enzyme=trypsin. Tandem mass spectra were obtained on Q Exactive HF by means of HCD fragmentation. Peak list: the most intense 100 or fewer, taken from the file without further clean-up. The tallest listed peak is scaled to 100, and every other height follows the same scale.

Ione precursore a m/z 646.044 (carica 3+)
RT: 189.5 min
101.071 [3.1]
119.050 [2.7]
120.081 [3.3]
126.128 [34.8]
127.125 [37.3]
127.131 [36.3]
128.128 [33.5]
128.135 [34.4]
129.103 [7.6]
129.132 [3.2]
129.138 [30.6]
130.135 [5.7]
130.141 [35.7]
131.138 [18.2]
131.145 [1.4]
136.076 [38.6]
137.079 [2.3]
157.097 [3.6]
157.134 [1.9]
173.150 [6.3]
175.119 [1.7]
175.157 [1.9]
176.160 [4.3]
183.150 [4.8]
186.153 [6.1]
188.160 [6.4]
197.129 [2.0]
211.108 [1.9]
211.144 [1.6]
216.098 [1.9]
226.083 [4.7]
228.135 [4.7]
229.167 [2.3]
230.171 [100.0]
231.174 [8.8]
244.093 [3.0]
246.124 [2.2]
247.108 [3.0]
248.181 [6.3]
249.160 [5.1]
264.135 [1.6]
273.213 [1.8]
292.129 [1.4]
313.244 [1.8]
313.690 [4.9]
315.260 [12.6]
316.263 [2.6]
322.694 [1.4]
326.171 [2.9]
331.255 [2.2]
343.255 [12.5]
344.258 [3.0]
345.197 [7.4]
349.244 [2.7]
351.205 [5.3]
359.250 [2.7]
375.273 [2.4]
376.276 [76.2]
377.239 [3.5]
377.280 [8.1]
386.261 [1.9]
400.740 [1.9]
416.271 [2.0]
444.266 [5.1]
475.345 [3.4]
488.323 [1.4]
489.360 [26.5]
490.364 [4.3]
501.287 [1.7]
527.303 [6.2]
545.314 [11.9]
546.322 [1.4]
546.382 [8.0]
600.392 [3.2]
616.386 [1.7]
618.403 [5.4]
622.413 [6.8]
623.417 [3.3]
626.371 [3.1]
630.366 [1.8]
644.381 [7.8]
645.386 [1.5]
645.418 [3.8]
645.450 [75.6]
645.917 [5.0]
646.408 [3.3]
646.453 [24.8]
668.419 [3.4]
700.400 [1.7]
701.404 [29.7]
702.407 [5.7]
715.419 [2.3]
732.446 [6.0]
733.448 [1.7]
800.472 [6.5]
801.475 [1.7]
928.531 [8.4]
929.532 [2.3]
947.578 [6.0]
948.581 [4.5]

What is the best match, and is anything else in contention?
[TMT6plex]-DVTVGVQYLNEIK[TMT6plex] [0.99]

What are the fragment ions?
376.28 y1; 489.36 y2; 618.40 y3; 732.45 y4; 345.20 b1; 444.27 b2; 545.31 b3; 644.38 b4; 701.40 b5; 800.47 b6; 928.53 b7; 359.25 y1-NH3; 600.39 y3-H2O; 715.42 y4-NH3; 527.30 b3-H2O; 626.37 b4-H2O; 416.27 a2; 616.39 a4; 129.10 internal VG-CO; 157.10 internal VG; 216.10 internal NE-CO; 226.08 internal NE-H2O; 228.14 internal VQ; 244.09 internal NE; 264.14 internal QY-CO; 292.13 internal QY; 101.07 immonium Q; 136.08 immonium Y; 230.17 cleaved tag; 126.13 reporter ion; 127.13 reporter ion; 127.13 reporter ion; 128.13 reporter ion; 128.14 reporter ion; 129.13 reporter ion; 129.14 reporter ion; 130.14 reporter ion; 130.14 reporter ion; 131.14 reporter ion; 131.15 reporter ion; 137.08 immonium Y iso1; 231.17 cleaved tag iso1; 377.28 y1 iso1; 490.36 y2 iso1; 546.32 b3 iso1; 645.39 b4 iso1; 702.41 b5 iso1; 733.45 y4 iso1; 801.48 b6 iso1; 929.53 b7 iso1

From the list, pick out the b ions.
b1, b2, b3, b4, b5, b6 and b7.

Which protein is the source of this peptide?
Tr-type G domain-containing protein (EHUX00137_LOCUS26788, A0A6U8P4X7), residues 656 to 668 (shared; other genes: 1).

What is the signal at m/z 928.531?
The ion at m/z 928.531 is b7, corresponding to the first 7 residues (DVTVGVQ), charge 1+.